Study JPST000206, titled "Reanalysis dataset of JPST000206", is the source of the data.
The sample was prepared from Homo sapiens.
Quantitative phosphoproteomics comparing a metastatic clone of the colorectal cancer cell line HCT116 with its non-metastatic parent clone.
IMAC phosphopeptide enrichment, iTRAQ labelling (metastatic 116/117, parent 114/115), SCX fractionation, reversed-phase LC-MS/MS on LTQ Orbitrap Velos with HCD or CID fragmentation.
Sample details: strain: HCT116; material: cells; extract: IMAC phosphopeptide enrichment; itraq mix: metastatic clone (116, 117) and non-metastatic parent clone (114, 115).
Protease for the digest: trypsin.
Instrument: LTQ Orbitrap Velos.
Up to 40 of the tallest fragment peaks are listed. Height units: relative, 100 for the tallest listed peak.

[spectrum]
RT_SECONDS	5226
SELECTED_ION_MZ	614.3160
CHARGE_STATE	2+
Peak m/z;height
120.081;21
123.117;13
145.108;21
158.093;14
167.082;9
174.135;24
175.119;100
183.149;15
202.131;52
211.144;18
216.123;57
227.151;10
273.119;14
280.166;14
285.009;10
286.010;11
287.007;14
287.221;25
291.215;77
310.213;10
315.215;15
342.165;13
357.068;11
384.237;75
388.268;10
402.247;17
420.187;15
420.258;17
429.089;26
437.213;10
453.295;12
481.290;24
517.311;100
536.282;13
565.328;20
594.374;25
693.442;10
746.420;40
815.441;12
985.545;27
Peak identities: [(175.119, "y1 +R"), (437.213, "y3 +FD"), (536.282, "y4 +V"), (746.420, "y6 +PI"), (202.131, "b1 +[+144.1021]-G"), (315.215, "b2 +I"), (158.093, "y1-NH3"), (273.119, "y2-NH3"), (420.187, "y3-NH3"), (815.441, "y7-H3PO4"), (384.237, "b3-H3PO4"), (481.290, "b4-H3PO4"), (594.374, "b5-H3PO4"), (693.442, "b6-H3PO4"), (174.135, "a1"), (287.221, "a2"), (565.328, "precursor-H3PO4++"), (183.149, "int(PI-CO)"), (211.144, "int(PI)"), (310.213, "int(PIV)"), (120.081, "F immonium"), (145.108, "intact tag")]
Sequence: [+144.1021]-GIS[+79.9663]PIVFDR
Confidence in the match: 0.99
Mass error: -0.6 ppm
Explained intensity: 56%
Protein: YTH domain-containing protein 1 (YTHDC1, Q96MU7)
Location: 306-314
Measured neutral mass: 1226.617 Da